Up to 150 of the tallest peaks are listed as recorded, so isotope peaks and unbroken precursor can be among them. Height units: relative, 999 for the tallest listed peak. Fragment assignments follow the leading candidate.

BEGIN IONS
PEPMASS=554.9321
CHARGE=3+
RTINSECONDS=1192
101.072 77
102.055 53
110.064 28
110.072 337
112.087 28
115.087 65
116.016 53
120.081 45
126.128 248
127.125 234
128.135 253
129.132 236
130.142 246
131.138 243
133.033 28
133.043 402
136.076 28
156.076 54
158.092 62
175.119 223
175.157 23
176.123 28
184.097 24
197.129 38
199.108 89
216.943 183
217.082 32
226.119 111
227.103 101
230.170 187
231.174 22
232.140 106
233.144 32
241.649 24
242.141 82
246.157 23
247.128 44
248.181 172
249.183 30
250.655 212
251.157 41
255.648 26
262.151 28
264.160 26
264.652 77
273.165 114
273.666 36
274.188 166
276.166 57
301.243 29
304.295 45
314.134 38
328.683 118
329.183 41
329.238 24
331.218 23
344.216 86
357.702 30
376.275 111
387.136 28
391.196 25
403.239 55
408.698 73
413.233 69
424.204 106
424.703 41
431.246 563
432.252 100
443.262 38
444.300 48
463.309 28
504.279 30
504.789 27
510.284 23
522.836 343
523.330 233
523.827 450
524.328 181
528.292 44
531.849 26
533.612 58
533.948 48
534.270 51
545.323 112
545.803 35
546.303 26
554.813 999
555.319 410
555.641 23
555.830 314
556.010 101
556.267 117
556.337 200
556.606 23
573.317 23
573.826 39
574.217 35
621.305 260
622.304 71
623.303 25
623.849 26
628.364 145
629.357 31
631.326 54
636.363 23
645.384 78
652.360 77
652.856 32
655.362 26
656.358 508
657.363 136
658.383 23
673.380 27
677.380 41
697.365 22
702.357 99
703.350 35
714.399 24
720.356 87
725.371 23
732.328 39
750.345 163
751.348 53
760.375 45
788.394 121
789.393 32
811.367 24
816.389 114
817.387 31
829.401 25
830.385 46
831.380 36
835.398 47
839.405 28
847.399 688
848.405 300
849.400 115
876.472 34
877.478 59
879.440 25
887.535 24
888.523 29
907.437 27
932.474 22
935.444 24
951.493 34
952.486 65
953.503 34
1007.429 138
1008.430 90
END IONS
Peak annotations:
y(1) +R 175.119
y(2) +V 274.188
y(4) +ME 534.270
y(5) +S 621.305
y(6) +E 750.345
y(7) +P 847.399
y(7)++ 424.204
y(8) +C(cam) 1007.429
b(1) +(tmt)-N 344.216
b(2) +S 431.246
b(4) +PQ 656.358
b(5) +C(cam) 816.389
y(1)-NH3 158.092
b(2)-H2O 413.233
b(3)-H2O 510.284
a(4) 628.364
a(5) 788.394
int PES 314.134
int C(cam)PE 387.136
int PESME 574.217
Q immonium 101.072
E immonium 102.055
R-NH3 immonium 112.087
C(cam) immonium 133.043
tag ion 230.170
reporter 126.128
reporter 127.125
reporter 128.135
reporter 129.132
reporter 130.142
reporter 131.138
y(1) M+1 176.123
tag ion M+1 231.174
y(7)++ M+1 424.703
b(2) M+1 432.252
y(5) M+1 622.304
y(5) M+2 623.303
b(4) M+1 657.363
y(6) M+1 751.348
a(5) M+1 789.393
b(5) M+1 817.387
y(7) M+1 848.405
y(7) M+2 849.400
y(8) M+1 1008.430
Call: (tmt)-NSPQC(cam)PESMEVR
Reliability: confident, 99%
Not ruled out: nothing close
Modified residues: a TMT 6/10/11-plex tag on the N-terminus and carbamidomethylation on C5; Chemical formula: C64[13C]4H112N19[15N]O24S2; Precursor mass error: +2.4 ppm; Explained intensity: 45%; Protein: Lipopolysaccharide-responsive and beige-like anchor protein (Lrba, A0A0G2JYR4); Residues: 828-839; Taxon: Rattus norvegicus; Neutral mass: 1661.774 Da

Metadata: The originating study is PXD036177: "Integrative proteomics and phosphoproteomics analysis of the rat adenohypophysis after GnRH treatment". Taxonomy: Rattus norvegicus. The sample: material: adenohypophysis; multiplexed conditions: negative control and GnRH (gonadorelin) treated. The proteins underwent trypsin digestion. Fragment spectra were generated by HCD and measured on Q Exactive HF.